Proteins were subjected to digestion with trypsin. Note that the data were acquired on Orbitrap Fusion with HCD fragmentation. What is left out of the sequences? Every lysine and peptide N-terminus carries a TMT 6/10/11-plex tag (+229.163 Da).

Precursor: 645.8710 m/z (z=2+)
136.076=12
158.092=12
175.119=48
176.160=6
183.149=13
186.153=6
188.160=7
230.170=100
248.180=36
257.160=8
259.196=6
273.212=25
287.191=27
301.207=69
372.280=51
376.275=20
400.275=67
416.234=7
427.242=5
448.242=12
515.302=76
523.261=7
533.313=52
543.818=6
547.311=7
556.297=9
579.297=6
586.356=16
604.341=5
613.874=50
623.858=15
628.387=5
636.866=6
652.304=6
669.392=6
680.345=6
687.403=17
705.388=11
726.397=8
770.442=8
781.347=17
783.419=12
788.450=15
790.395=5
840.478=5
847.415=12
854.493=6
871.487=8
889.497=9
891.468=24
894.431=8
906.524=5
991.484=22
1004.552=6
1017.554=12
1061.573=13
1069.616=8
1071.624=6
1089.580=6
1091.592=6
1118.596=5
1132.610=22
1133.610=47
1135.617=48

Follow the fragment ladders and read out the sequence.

Precursor (2+) at m/z 645.8710: neutral mass 1289.727 Da.

y ions in order from the C-terminus, measured from water plus a proton (19.018):
y1 175.119: +156.101 = R
y? 604.341: +429.222 = a stretch that the mass alone does not identify
y? 705.388: +101.047 = T
y? 891.468: +186.080 = W
y? 1004.552: +113.084 = L/I
The gap from the last y ion to the whole peptide (MH+) is 286.18, which corresponds to G with the terminal +229.16

b series, read from the N-terminus, beginning at a proton (1.007):
b1 287.191: +286.184 = G with the terminal +229.16
b2 400.275: +113.084 = L/I
b3 586.356: +186.081 = W
b4 687.403: +101.047 = T
b5 788.450: +101.047 = T
b6 889.497: +101.047 = T
b7 1017.554: +128.057 = Q
From the final b ion to the whole peptide (MH+ minus water): 255.17 = maybe R + V; order not shown

Across the two ladders, b 1017.554 to the complement of y 175.119: 99.07 = V

Match: GIWTTTQVR, calculated mass 1289.729 Da. The masses do not tell L from I, so that choice is not read from the ladders.

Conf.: 99%
Interpreted peaks: y1 at 175.119 | y5 at 604.341 | y6 at 705.388 | y7 at 891.468 | y8 at 1004.552 | b1 at 287.191 | b2 at 400.275 | b3 at 586.356 | b4 at 687.403 | b5 at 788.450 | b6 at 889.497 | b7 at 1017.554 | y1-NH3 at 158.092 | y2-NH3 at 257.160 | b4-H2O at 669.392 | b5-H2O at 770.442 | b6-H2O at 871.487 | a1 at 259.196 | a2 at 372.280 | parent-H2O^2+ at 636.866 | cleaved tag at 230.170
Likely interfering peptide: AM(ox)VQDGVPIEEAYNR [z=3] - b2 at 448.242 | y4 at 523.261 | b3 at 547.311 | y5 at 652.304 | y6 at 781.347 | b5 at 790.395 | b6 at 847.415 | y7 at 894.431 | y8 at 991.484